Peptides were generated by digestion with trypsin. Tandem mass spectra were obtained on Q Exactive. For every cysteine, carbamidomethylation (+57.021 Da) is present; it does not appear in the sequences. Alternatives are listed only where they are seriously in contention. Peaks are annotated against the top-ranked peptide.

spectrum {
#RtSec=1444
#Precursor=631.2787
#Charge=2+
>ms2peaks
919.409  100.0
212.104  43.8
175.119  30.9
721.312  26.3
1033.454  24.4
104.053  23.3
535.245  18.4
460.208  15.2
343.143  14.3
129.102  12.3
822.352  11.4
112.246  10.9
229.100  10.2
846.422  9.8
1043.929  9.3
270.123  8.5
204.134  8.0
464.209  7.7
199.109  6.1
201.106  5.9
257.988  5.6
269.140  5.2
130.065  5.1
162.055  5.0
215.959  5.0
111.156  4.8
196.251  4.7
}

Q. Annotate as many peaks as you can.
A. y1 (175.12); y4 (464.21); y5 (535.25); y7 (721.31); y8 (822.35); y9 (919.41); y9^2 (460.21); y10 (1033.45); b2 (229.10); b3 (343.14); a2 (201.11); int PT (199.11); int PN (212.10); imm M (104.05)

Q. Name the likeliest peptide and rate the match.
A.
1) MPNPTGEASSDR - 0.99

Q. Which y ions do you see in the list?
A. y1, y4, y5, y7, y8, y9 and y10.